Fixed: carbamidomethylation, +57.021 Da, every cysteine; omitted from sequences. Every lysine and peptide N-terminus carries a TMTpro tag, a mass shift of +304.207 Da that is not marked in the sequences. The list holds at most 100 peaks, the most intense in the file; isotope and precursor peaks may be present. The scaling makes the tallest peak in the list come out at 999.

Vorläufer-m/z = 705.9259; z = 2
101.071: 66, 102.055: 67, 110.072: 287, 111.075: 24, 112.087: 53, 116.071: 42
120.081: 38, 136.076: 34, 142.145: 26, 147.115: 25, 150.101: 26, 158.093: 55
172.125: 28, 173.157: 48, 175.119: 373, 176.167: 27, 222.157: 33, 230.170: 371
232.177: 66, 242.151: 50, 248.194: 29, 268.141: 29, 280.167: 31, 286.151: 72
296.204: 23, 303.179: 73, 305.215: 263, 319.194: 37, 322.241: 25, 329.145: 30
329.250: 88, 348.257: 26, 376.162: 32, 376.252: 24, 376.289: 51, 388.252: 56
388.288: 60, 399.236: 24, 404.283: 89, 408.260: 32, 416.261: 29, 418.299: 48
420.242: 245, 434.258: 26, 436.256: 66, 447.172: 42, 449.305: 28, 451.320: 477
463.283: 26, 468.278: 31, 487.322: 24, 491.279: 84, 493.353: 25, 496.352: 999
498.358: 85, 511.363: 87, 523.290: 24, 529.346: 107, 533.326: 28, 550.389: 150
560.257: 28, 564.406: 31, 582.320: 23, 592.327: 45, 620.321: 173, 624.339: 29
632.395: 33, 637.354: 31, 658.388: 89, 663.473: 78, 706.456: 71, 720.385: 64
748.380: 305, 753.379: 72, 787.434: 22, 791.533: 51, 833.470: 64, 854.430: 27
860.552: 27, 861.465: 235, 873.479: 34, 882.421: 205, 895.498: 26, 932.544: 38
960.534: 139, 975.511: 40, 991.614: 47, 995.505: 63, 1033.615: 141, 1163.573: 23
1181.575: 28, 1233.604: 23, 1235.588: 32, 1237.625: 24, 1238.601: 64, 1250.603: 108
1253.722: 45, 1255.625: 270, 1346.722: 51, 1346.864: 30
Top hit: DAEQLVK, 0.99
Chemical formula: C50[13C]14H109N11[15N]4O19; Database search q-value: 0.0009; Source protein: Zinc finger protein 609 (ZNF609, O15014); Residues: 866-872; Protein's organism: Homo sapiens; Neutral mass: 1409.837 Da; Order taken from the database: none
Ion assignments: y(1)+ at 451.32 | b(4)+ at 748.38 | whole tag at 305.22 | b(1)+ at 420.24 | b(5)+ at 861.47 | b(3)+ at 620.32 | y(2)+ at 550.39 | b(6)+ at 960.53 | b(2)+ at 491.28 | y(3)+ at 663.47 | imm E at 102.06 | imm Q at 101.07 | a(4)+ at 720.39 | a(5)+ at 833.47 | y(4)+ at 791.53 | y(6)+ at 991.61 | a(3)+ at 592.33 | a(6)+ at 932.54 | internal AEQ at 329.15 | a(2)+ at 463.28

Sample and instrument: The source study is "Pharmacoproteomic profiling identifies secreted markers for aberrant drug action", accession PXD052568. Species of origin: Homo sapiens. Conditions of this sample: strain: HepaRG. The protease here was trypsin.